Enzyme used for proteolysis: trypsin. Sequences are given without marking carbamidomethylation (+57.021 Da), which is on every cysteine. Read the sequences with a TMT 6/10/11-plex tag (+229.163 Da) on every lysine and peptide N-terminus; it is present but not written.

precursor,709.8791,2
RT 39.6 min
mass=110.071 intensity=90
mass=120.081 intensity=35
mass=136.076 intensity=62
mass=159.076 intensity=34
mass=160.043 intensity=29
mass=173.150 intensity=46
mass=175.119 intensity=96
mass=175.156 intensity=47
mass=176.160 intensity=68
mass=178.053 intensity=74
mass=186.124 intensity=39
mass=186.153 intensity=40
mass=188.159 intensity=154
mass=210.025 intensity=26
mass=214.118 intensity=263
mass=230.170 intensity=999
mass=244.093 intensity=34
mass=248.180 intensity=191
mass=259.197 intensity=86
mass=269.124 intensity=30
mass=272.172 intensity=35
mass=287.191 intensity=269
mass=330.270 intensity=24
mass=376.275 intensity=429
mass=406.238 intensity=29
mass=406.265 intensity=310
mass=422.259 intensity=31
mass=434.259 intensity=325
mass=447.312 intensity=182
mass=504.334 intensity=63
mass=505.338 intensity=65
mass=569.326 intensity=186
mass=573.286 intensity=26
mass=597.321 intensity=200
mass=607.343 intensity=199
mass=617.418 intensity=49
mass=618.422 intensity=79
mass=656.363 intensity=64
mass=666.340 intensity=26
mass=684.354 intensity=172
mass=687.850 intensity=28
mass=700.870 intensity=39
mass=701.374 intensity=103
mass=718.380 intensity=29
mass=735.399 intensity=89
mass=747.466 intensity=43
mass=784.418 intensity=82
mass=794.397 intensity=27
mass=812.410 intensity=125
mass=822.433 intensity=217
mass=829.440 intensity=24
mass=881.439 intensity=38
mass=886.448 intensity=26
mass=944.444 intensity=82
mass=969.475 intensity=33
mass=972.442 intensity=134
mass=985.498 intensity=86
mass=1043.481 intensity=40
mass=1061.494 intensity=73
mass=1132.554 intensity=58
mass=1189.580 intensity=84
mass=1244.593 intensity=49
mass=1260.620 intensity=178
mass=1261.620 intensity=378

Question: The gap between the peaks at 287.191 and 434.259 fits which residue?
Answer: The residue mass of phenylalanine (F) is 147.068, which matches the gap of 147.068.

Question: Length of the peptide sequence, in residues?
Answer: Residues: 8.

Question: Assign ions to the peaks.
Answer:
y1 +K	376.28
y2 +A	447.31
y3 +C	607.34
y4 +Q	735.40
y5 +S	822.43
y6 +Y	985.50
y7 +F	1132.55
b1 +G	287.19
b2 +F	434.26
b3 +Y	597.32
b4 +S	684.35
b5 +Q	812.41
b6 +C	972.44
b7 +A	1043.48
y4-17	718.38
b4-18	666.34
b5-18	794.40
a1	259.20
a2	406.27
a3	569.33
a4	656.36
a5	784.42
a6	944.44
parent-18^2	700.87
imm(F)	120.08
imm(Y)	136.08
intact tag	230.17

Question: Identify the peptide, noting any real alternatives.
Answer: GFYSQCAK - confident

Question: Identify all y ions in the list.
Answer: y1, y2, y3, y4, y5, y6 and y7.

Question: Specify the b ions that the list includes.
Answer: b1, b2, b3, b4, b5, b6 and b7.

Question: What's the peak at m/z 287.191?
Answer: The signal at m/z 287.191 corresponds to b1, namely the first residue (G), charge 1+.